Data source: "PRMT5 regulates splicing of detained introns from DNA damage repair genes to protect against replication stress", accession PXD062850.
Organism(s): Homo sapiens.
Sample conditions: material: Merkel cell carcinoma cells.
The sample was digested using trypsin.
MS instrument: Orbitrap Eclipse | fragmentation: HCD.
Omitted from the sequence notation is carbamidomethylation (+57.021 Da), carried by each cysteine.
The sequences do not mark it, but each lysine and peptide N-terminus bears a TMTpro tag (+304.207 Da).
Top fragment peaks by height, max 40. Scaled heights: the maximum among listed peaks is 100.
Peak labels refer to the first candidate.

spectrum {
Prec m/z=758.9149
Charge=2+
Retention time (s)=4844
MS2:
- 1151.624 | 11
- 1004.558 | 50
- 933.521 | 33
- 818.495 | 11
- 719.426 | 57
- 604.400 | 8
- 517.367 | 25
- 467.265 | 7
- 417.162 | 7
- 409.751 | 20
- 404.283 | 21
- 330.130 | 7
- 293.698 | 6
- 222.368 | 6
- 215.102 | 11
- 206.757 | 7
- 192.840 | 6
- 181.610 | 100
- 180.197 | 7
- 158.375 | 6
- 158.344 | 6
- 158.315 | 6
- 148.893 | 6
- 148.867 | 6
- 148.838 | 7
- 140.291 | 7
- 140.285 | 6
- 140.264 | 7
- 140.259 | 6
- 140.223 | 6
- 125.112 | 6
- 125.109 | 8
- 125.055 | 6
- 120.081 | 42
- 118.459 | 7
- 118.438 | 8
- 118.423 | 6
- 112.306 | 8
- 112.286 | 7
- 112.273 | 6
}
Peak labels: 404.283 = b1, 517.367 = b2, 604.400 = b3, 719.426 = b4, 818.495 = b5, 933.521 = b6, 1004.558 = b7, 1151.624 = b8, 215.102 = DV internal, 330.130 = DVD internal, 417.162 = SDVD internal, 120.081 = imm. F
Sequence: VLSDVDAFIAY 99%
Calculated monoisotopic mass: 1515.8146 Da
Bond coverage: 8 of 10
Protein: Exportin-5 (XPO5, Q9HAV4)
Protein positions: 688-698
Peptide ends: one end was not made by the enzyme